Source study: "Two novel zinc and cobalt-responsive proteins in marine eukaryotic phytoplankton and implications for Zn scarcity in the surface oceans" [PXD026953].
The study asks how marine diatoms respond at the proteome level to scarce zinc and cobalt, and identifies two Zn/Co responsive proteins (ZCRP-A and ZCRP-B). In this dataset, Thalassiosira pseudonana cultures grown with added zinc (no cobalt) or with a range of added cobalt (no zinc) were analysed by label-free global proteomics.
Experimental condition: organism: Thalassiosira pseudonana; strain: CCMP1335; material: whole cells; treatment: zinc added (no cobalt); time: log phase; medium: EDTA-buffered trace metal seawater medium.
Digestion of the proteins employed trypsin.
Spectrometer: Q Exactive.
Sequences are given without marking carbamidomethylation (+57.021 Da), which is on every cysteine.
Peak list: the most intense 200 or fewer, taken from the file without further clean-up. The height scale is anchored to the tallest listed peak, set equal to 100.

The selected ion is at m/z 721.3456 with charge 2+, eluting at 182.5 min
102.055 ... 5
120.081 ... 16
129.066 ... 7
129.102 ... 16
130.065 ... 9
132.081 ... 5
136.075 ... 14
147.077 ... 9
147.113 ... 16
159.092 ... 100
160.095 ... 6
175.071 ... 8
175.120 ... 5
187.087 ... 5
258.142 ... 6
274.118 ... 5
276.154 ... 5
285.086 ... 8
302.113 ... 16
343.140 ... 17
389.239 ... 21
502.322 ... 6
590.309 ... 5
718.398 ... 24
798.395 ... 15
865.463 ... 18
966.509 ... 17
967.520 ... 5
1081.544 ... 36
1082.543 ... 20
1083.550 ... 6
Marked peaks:
ion	m/z
y1	147.113
y2	276.154
y3	389.239
y4	502.322
y6	718.398
y7	865.463
y8	966.509
y9	1081.544
b2	175.071
y1-H2O	129.102
y2-H2O	258.142
b3-H2O	343.140
a2	147.077
int SW	274.118
int WD	302.113
Imm-E	102.055
Imm-F	120.081
Imm-W	159.092
Imm-W isotope	160.095
y8 isotope	967.520
y9 isotope	1082.543
y9 2nd isotope	1083.550
Putative IDs:
1. SSWDTFSEILEK, probability 99%
Formula: C65H96N14O23
Monoisotopic mass: 1440.6773 Da
Precursor error: -0.4 ppm
Cleavages seen: 9 of 11
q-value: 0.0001
Protein match: Aspartate aminotransferase (THAPSDRAFT_31394, B8BT02)
Measured neutral mass: 1440.677 Da
Residues the ladder does not order: S7-E8